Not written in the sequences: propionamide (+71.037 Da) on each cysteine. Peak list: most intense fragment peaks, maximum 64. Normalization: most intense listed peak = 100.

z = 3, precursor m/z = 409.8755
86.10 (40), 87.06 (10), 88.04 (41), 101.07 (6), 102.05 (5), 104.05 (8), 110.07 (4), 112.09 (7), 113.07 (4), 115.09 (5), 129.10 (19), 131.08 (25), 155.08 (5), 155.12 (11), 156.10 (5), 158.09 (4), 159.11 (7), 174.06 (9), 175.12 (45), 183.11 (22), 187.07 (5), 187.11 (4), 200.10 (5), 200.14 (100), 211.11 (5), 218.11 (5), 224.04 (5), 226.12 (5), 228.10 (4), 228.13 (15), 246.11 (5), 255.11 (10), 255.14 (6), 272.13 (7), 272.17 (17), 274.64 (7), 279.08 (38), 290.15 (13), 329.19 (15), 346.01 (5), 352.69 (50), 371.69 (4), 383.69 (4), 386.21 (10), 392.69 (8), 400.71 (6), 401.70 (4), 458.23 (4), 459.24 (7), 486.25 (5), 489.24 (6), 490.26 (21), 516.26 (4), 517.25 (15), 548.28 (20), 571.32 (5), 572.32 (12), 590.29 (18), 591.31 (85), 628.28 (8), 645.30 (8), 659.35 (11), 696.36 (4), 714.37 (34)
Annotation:
* 175.12 = y1+ +R
* 272.17 = y2+ +P
* 386.21 = y3+ +N
* 517.25 = y4+ +M
* 371.69 = y6++ +PQ
* 486.25 = b4+
* 158.09 = y1-NH3+
* 255.14 = y2-NH3+
* 628.28 = y5-NH3+
* 87.06 = Imm-N
* 101.07 = Imm-Q
* 102.05 = Imm-E
* 104.05 = Imm-M
* 112.09 = Imm-R-NH3
Assignment: VKEEPQMNPR - 90%
PTMs: none | Theoretical neutral mass: 1226.6078 Da | Precursor mass error: -2.5 ppm | Matched intensity: 16% | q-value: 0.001 | Protein: Box C/D snoRNA protein 1 (Znhit6, Q3UFB2) | Position in protein: 190-199 | Species: Mus musculus

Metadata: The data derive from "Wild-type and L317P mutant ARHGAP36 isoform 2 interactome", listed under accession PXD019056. The sample originates from Mus musculus. NIH-3T3 cells expressing LAP-tagged ARHGAP36 (24 h post-transduction) lysed; anti-GFP capture, PreScission elution, S-protein agarose purification; on-bead DTT/acrylamide reduction-alkylation and Trypsin/LysC digestion; nanoLC-MS/MS (Q Exactive HF-X or Orbitrap Fusion), Byonic search, spectral counting. Conditions of this sample: strain: NIH-3T3; material: fibroblast cells; treatment: retroviral transduction of ARHGAP36-LAP; time: 24 hours after transduction; medium: DMEM with 10% calf serum; extract: LAP tandem affinity purification (anti-GFP and S-protein beads), on-bead digest. For digestion, trypsin was used.